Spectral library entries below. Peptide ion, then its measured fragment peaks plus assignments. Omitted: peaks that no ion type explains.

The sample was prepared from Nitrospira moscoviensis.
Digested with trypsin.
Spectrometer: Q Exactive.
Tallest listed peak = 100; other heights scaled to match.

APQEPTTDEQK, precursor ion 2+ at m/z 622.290
1. 101.071: 81.45 = imm(Q)
2. 101.107: 7.87 = imm(K)
3. 102.055: 7.31 = imm(E)
4. 129.102: 42.80 = y1-H2O
5. 130.086: 18.42 = y1-NH3
6. 141.101: 58.15 = a2
7. 147.112: 29.61 = y1
8. 169.096: 39.92 = b2
9. 198.123: 8.64 = int PQ-CO
10. 199.107: 8.90 = int PT
11. 226.118: 56.54 = int PQ
12. 230.113: 18.59 = int QE-CO
13. 240.097: 12.30 = int QE-H2O
14. 257.160: 12.70 = y2-H2O
15. 258.107: 17.83 = int QE
16. 258.143: 24.67 = y2-NH3
17. 275.170: 20.92 = y2
18. 279.145: 11.14 = b3-H2O
19. 297.155: 15.15 = b3
20. 355.159: 41.04 = int PQE
21. 386.201: 16.67 = y3-H2O
22. 398.203: 10.99 = a4
23. 404.211: 13.94 = y3
24. 415.179: 11.36 = int PTTD
25. 426.196: 22.55 = b4
26. 529.240: 17.08 = y9-H2O++
27. 578.264: 10.13 = y10-NH3++
28. 586.769: 18.92 = y10++
29. 620.281: 8.89 = y5
30. 672.277: 9.05 = int PTTDEQ
31. 703.318: 5.42 = y6-H2O
32. 721.331: 12.48 = y6
33. 800.371: 13.12 = y7-H2O
34. 818.385: 100.00 = y7
35. 947.416: 18.30 = y8
Conf.: 99%

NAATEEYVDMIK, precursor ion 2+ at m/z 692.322
1. 129.102: 18.07 = y1-H2O
2. 130.086: 23.85 = y1-NH3
3. 147.112: 33.06 = y1
4. 158.092: 100.00 = a2
5. 173.091: 14.27 = int AT
6. 186.086: 93.41 = b2
7. 231.096: 20.31 = int TE
8. 240.096: 25.95 = b3-NH3
9. 257.122: 28.81 = b3
10. 391.231: 15.34 = y3
11. 506.259: 19.43 = y4
12. 768.389: 19.06 = y6
13. 1198.552: 19.52 = y10
Conf.: 99%